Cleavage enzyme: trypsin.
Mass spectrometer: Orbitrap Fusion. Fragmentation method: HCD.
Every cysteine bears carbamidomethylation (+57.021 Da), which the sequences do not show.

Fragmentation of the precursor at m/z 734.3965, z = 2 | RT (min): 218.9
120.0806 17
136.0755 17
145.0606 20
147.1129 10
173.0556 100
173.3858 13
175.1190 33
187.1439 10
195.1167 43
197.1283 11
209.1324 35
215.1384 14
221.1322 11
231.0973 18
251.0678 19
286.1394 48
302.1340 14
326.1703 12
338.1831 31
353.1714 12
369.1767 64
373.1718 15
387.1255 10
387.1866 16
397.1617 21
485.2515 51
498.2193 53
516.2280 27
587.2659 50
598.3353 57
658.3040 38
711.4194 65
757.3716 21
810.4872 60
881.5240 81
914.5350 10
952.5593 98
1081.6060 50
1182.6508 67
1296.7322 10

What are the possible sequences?
[+43.0058]-EITEAAVLLFYR (prob. 90%)

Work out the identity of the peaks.
175.12 = y1 | 338.18 = y2 | 485.25 = y3 | 598.34 = y4 | 711.42 = y5 | 810.49 = y6 | 881.52 = y7 | 952.56 = y8 | 1081.61 = y9 | 1182.65 = y10 | 173.06 = b1 | 286.14 = b2 | 387.19 = b3 | 516.23 = b4 | 587.27 = b5 | 658.30 = b6 | 757.37 = b7 | 369.18 = b3-H2O | 498.22 = b4-H2O | 145.06 = a1 | 187.14 = internal IT-CO | 197.13 = internal IT-H2O | 215.14 = internal IT | 231.10 = internal TE | 302.13 = internal TEA | 373.17 = internal TEAA | 120.08 = imm(F) | 136.08 = imm(Y)

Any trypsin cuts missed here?
Count: 0.

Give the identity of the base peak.
m/z 173.0556 is b1: the first residue (E), charge 1+.

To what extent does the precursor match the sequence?
A theoretical m/z of 734.3957 puts the error at +1.0 ppm.

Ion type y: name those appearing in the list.
y1, y2, y3, y4, y5, y6, y7, y8, y9 and y10.